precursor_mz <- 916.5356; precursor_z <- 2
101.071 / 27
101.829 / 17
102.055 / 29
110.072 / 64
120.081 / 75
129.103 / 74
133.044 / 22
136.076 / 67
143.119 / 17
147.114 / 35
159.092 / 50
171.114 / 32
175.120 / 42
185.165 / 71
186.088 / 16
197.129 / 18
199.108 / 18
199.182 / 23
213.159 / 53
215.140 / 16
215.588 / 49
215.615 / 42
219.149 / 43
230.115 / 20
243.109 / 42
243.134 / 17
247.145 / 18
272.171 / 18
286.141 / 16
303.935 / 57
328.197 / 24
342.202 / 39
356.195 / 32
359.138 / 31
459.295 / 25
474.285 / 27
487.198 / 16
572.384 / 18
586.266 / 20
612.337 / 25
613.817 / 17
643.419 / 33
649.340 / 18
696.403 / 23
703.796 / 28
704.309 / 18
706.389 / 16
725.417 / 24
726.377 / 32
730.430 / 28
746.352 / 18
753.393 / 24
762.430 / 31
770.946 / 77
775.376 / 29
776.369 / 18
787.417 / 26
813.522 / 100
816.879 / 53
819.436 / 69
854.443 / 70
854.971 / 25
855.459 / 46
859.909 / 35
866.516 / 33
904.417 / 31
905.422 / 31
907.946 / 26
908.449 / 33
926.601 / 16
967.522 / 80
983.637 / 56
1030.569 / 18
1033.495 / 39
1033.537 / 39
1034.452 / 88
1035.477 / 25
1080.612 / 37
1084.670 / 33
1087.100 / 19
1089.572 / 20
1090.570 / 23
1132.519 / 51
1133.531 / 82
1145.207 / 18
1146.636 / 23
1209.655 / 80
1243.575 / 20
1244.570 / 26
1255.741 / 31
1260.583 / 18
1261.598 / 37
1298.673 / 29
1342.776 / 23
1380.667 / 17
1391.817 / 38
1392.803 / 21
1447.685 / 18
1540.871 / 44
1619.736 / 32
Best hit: VLEVPALSLGGAIGSAHLK (90%)
Modifications: none
Calculated monoisotopic mass: 1831.0567 Da
Error: -0.0 ppm
Backbone bonds with an ion: 6 of 18
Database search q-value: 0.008
Precursor neutral mass: 1831.057 Da
Identified fragments: 102.055 imm. E; 110.072 imm. H; 129.103 y1-H2O; 147.114 y1; 185.165 a2; 213.159 b2; 342.202 b3; 612.337 y6; 696.403 y15++; 725.417 y7; 1391.817 y15
Probably mixed in: AGNLKPGDTIIEPTSGNTGIGLALAAAVK [z=3] - 243.109 b3; 356.195 b4; 459.295 y5; 753.393 b8; 813.522 y9; 926.601 y10; 967.522 b10; 1084.670 y12; 1255.741 y14; 1342.776 y15; 1540.871 y17

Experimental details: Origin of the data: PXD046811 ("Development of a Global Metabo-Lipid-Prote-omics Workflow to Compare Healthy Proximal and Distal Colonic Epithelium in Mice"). organism=Mus musculus. Experimental condition: genotype: wild type; health: healthy. Protease for the digest: trypsin. Spectra from Q Exactive HF-X, fragmentation method HCD.